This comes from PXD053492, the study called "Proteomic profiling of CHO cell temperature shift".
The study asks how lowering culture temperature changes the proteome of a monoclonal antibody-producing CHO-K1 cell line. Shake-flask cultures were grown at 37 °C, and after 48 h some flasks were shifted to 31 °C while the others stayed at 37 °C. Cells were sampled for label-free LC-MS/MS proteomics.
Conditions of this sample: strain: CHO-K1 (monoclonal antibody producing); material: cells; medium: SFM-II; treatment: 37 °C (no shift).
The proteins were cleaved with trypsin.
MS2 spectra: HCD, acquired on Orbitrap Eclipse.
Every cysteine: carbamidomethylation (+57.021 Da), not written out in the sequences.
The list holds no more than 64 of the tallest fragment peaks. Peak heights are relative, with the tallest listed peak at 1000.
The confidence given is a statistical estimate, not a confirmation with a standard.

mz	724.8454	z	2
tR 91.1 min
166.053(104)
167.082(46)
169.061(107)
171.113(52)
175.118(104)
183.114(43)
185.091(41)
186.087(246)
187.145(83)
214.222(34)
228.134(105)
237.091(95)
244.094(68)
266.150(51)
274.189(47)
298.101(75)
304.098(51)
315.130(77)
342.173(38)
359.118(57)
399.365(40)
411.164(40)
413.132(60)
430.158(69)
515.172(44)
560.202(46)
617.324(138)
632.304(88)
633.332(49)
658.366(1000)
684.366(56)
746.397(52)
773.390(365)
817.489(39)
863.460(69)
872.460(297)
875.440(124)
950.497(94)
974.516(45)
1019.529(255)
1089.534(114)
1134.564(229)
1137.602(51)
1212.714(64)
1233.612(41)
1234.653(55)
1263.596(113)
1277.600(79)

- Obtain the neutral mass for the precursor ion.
  (m/z − 1.00728) × 2 = 1447.676 Da.

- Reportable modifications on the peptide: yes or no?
  No modification to report.

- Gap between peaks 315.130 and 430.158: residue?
  The gap equals 115.028 and corresponds to aspartate (D), which has a residue mass of 115.027.

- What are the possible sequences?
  {"ANEDFVDPWTVR": "99%"}

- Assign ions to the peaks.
  175.12 (y1) | 274.19 (y2) | 658.37 (y5) | 773.39 (y6) | 872.46 (y7) | 1019.53 (y8) | 1134.56 (y9) | 1263.60 (y10) | 632.30 (y10++) | 186.09 (b2) | 315.13 (b3) | 430.16 (b4) | 169.06 (b2-NH3) | 298.10 (b3-NH3) | 413.13 (b4-NH3) | 560.20 (b5-NH3) | 244.09 (int. NE) | 359.12 (int. NED)

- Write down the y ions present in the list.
  y1, y2, y5, y6, y7, y8, y9 and y10.

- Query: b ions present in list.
  b2, b3 and b4.

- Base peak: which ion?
  The ion at m/z 658.366 is y5, corresponding to the last 5 residues (PWTVR), charge 1+.

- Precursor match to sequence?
  Calculated m/z 724.8439 implies an error of +2.1 ppm.